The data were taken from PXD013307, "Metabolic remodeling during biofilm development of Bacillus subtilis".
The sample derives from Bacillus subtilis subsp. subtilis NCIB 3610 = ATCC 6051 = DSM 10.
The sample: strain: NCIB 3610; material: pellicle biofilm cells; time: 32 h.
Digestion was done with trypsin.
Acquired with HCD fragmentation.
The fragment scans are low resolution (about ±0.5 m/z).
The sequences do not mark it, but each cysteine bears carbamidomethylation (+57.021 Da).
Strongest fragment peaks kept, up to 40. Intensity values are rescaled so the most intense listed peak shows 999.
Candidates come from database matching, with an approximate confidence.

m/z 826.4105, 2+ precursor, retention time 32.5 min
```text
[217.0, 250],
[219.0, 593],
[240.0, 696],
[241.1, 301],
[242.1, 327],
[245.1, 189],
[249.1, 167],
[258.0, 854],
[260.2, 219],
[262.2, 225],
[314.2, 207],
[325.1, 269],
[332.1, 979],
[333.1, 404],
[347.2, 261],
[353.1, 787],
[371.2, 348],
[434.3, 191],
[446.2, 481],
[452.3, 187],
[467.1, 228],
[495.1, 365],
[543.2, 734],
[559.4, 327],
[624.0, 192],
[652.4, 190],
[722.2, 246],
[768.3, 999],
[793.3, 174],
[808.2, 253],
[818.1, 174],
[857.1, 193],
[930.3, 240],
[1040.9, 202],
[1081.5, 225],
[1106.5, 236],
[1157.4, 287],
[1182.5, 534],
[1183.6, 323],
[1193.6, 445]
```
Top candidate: EQLVTCAQYINNAK
Confidence: high
Chemical formula: C70H114N20O24S
Calculated monoisotopic mass: 1650.8036 Da
Bond coverage: 8 of 13
Protein match: Putative thiamine pyrophosphate-containing protein YdaP (ydaP, P96591)
Location: 191-204
Ions assigned: 240.0 [b2-H2O], 258.0 [b2], 314.2 [y3-H2O], 332.1 [y3], 353.1 [b3-H2O], 371.2 [b3], 446.2 [y4], 452.3 [b4-H2O], 543.2 [a5], 559.4 [y5], 722.2 [y6], 818.1 [precursor-NH3 2+], 930.3 [b8], 1081.5 [y9], 1182.5 [y10], 1183.6 [y10 13C]